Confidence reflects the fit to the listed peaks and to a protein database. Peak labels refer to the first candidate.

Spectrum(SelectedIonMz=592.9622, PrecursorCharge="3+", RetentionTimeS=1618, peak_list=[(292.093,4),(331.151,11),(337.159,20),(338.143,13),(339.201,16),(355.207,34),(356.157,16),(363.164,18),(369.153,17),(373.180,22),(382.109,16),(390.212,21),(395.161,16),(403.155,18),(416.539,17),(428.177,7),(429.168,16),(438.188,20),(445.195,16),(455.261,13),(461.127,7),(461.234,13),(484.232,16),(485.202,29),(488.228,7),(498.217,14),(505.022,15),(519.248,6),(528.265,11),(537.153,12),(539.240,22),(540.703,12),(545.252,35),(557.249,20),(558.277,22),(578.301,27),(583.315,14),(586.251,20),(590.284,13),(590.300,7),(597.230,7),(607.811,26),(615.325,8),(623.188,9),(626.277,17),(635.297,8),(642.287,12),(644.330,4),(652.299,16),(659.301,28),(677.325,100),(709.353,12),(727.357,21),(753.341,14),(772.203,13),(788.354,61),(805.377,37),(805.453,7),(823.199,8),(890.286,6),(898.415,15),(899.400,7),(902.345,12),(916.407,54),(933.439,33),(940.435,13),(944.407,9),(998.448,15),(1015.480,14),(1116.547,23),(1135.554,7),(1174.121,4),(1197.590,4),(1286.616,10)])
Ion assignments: 373.180 = y3-NH3+, 390.212 = y3+, 519.248 = y4+, 545.252 = b6+, 558.277 = y10-H2O++, 590.284 = y5+, 607.811 = y11-H2O++, 644.330 = b7+, 659.301 = y6-H2O+, 677.325 = y6+, 727.357 = b8-H2O+, 788.354 = y7-NH3+, 805.377 = y7+, 916.407 = y8-NH3+, 933.439 = y8+, 1015.480 = y9-NH3+, 1116.547 = y10-NH3+, 1286.616 = y12-NH3+
Proposed sequence: VGSETAVTVQQSAESQR
Confidence in the match: 99%
Other contenders: none in contention
Modified residues: none; Elemental formula: C71H121N23O30; Calculated monoisotopic mass: 1775.8650 Da; Explained intensity: 41%; Backbone bonds with an ion: 8 of 16; Observed mass: 1775.865 Da; Residues whose order the peaks leave open: V1-A6, T8-V9, S15-R17

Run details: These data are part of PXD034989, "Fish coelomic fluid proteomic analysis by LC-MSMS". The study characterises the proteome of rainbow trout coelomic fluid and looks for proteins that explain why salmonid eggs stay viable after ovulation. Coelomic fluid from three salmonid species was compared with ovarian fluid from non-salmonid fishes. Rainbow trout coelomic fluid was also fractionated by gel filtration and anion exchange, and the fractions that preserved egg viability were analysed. The proteins had been digested by trypsin. Note that the instrument was timsTOF Pro.